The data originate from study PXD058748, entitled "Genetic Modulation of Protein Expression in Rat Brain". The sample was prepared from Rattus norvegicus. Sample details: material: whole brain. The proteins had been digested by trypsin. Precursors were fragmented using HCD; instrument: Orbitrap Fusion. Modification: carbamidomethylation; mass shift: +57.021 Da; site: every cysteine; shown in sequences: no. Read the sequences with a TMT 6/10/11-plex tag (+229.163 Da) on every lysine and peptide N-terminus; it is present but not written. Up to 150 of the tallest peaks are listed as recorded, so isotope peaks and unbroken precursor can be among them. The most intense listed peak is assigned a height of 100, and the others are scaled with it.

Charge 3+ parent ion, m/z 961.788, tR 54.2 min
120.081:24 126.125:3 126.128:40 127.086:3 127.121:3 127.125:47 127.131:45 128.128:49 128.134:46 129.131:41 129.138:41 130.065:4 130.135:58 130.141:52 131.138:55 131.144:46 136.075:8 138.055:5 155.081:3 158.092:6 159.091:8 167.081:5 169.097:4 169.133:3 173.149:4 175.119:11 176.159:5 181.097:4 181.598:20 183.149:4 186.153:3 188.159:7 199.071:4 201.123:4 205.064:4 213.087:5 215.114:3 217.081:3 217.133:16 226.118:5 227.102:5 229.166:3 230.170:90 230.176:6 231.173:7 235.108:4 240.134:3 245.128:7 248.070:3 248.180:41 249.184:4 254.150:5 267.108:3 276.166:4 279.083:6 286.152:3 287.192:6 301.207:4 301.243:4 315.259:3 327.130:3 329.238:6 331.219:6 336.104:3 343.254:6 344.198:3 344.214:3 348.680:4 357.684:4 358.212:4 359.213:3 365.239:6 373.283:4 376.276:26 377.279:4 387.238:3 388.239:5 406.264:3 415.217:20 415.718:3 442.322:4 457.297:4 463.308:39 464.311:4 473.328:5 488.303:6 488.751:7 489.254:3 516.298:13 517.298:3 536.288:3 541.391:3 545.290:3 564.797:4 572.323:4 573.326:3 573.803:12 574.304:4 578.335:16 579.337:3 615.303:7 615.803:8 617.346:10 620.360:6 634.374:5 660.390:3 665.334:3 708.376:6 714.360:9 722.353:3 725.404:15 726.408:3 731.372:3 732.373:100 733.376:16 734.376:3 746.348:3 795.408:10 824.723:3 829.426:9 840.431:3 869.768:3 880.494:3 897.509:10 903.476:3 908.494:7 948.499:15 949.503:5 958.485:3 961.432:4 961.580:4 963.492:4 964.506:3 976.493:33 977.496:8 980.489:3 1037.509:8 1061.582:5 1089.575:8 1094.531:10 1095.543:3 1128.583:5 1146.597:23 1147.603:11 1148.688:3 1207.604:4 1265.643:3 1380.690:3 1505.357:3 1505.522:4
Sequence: TGQTDPFLGMMM[Oxidation]GLGGGM[Oxidation]DFDSK (very low, 25%); TGQTDPFLGMM[Oxidation]M[Oxidation]GLGGGMDFDSK (very low, 20%); TGQTDPFLGMM[Oxidation]MGLGGGM[Oxidation]DFDSK (very low, 20%); TGQTDPFLGM[Oxidation]MM[Oxidation]GLGGGMDFDSK (very low, 10%); something else (very low, 25%)
The doubt is over which residue is modified.
Neutral mass: 2882.342 Da
Fragment assignments (top candidate): b5+ at 732.373, cleaved tag at 230.170, reporter at 130.135, reporter at 131.138, reporter at 130.141, reporter at 128.128, reporter at 127.125, reporter at 131.144, reporter at 128.134, reporter at 127.131, reporter at 129.131, reporter at 129.138, reporter at 126.128, y2+ at 463.308, b7+ at 976.493, y1+ at 376.276, immonium F at 120.081, b9+ at 1146.597, y3+ at 578.335, b5+ isotope at 733.376, y4+ at 725.404, a7+ at 948.499, b3+ at 516.298, b9+ isotope at 1147.603, b4+ at 617.346, y9-CH4SO+ at 1094.531, b5-H2O+ at 714.360, b6+ at 829.426, b7+ isotope at 977.496, b8+ at 1089.575, y8-CH4SO+ at 1037.509, cleaved tag isotope at 231.173, b1+ at 331.219, a3+ at 488.303, y4-NH3+ at 708.376, a7+ isotope at 949.503, a8+ at 1061.582, b2+ at 388.239, b9-H2O+ at 1128.583, y1+ isotope at 377.279, y2+ isotope at 464.311, internal PFL at 358.212, b3+ isotope at 517.298, b7-H2O+ at 958.485, reporter at 127.121, internal MM[Oxidation]G at 336.104, y4+ isotope at 726.408, y3+ isotope at 579.337, b5+ 2nd isotope at 734.376, y9-CH4SO+ isotope at 1095.543, y7-CH4SO+ at 980.489, reporter at 126.125, y5+ at 840.431